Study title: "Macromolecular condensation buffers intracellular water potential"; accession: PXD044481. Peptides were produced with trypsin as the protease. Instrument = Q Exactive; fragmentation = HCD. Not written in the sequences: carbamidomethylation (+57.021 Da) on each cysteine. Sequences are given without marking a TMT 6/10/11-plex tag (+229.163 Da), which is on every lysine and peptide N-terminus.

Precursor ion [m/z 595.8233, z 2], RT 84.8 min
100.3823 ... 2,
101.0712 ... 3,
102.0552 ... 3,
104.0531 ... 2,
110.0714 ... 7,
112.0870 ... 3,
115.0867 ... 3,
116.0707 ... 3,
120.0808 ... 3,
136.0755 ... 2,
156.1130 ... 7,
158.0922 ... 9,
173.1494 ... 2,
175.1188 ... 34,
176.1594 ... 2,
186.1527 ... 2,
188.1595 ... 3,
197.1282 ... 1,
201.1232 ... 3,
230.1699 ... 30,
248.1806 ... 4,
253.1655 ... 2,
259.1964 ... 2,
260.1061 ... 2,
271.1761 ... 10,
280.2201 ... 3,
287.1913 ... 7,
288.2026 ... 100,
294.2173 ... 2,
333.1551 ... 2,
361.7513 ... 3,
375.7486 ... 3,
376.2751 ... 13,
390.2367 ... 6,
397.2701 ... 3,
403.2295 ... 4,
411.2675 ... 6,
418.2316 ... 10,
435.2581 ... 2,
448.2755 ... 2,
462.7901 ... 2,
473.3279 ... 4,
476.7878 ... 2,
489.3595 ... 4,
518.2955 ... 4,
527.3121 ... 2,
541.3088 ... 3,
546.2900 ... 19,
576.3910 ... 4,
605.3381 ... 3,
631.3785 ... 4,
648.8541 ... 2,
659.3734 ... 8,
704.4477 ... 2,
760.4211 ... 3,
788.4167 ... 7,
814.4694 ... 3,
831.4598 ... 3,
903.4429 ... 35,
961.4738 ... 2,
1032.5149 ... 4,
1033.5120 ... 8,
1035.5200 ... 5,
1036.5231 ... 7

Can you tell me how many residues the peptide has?
Residues: 8.

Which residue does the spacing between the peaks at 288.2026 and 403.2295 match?
The difference is 115.0269, which corresponds to aspartate (D), residue mass 115.0269.

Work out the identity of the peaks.
y1: 175.1188
y2: 288.2026
y3: 403.2295
b1: 287.1913
b2: 418.2316
b3: 546.2900
b4: 659.3734
b5: 788.4167
b6: 903.4429
y1-NH3: 158.0922
y2-NH3: 271.1761
a1: 259.1964
a2: 390.2367
a3: 518.2955
a4: 631.3785
a5: 760.4211
int. MQ: 260.1061
immonium Q: 101.0712
immonium E: 102.0552
immonium M: 104.0531
immonium R-NH3: 112.0870
cleaved tag: 230.1699

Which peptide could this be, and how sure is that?
GMQLEDLR
Match confidence: very high

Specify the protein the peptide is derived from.
NF-kappa-B essential modulator (Ikbkg, O88522), residues 250 to 257.

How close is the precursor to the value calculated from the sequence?
The calculated m/z is 595.8237, so the error is -0.6 ppm.

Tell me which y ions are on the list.
y1, y2 and y3.

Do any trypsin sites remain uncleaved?
None.